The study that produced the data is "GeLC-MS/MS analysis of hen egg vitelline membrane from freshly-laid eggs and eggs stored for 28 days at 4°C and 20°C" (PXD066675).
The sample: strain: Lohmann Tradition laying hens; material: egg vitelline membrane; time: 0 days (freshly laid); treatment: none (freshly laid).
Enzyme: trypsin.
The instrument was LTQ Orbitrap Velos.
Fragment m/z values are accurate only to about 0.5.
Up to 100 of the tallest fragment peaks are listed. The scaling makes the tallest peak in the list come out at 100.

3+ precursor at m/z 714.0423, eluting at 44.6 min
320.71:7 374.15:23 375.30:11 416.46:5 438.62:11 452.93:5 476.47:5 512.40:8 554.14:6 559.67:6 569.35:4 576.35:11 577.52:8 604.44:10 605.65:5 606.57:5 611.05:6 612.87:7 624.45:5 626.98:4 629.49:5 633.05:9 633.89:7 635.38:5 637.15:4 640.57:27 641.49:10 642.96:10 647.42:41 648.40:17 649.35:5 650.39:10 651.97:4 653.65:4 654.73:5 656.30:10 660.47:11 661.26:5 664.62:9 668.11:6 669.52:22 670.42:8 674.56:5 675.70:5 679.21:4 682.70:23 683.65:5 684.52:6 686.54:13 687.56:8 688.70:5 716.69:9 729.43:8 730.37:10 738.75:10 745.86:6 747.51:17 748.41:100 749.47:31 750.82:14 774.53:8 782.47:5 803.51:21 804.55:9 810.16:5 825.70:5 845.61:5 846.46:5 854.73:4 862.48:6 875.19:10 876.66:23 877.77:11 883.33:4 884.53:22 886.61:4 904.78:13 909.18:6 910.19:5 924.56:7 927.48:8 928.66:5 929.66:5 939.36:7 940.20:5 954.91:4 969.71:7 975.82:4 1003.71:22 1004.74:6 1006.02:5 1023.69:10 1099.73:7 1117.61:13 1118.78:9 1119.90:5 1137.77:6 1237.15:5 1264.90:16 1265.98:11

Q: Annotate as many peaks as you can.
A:
mz,ion
374.15,y3
512.40,y9^2
569.35,y10^2
576.35,y5
633.05,b11^2
647.42,y6
648.40,y6 iso1
656.30,b18^3 or b6-18
669.52,y12^2
674.56,b6
730.37,y7-18
747.51,b13^2
748.41,y7
749.47,y7 iso1
803.51,b7
804.55,b7 iso1
854.73,y16^2
875.19,b16-18^2
876.66,y8
877.77,y8 iso1
886.61,b8-18
1003.71,b9
1004.74,b9 iso1
1023.69,y9
1117.61,b10
1118.78,b10 iso1
1137.77,y10
1264.90,b11
1265.98,b11 iso1

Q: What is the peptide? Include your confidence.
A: LYRAGLETVNFKTASDQAR
Estimated probability: 99%
Lower-ranked matches: none close

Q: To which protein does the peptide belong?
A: Ovalbumin-related protein X (SERPINB14C) (OVALX, A0A8V0YAS0), residues 184 to 202.

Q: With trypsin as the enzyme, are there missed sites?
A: 2, C-terminal to R3 and K12.

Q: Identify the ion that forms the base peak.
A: m/z 748.41 is assigned as y7, that is, the last 7 residues (TASDQAR), charge 1+.